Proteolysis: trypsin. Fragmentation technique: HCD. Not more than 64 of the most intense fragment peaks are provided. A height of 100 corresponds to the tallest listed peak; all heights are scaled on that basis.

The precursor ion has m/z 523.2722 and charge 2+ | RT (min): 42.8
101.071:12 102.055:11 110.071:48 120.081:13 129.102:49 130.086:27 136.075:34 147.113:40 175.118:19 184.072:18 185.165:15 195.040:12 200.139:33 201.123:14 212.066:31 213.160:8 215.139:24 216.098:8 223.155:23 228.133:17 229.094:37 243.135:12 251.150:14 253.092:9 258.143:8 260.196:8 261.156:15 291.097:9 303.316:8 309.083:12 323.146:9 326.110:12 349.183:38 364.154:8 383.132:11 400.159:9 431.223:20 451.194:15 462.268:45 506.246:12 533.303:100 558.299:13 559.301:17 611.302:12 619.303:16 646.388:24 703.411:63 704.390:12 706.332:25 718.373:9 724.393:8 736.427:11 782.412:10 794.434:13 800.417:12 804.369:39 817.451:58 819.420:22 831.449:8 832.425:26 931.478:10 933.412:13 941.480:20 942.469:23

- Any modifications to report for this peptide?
  No, there is none to report.

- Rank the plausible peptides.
    NNNGLALSSR, near certain

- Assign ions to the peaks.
  175.118 (y1+) | 349.183 (y3+) | 462.268 (y4+) | 533.303 (y5+) | 646.388 (y6+) | 703.411 (y7+) | 817.451 (y8+) | 229.094 (b2+) | 400.159 (b4+) | 800.417 (y8-NH3+) | 212.066 (b2-NH3+) | 326.110 (b3-NH3+) | 383.132 (b4-NH3+)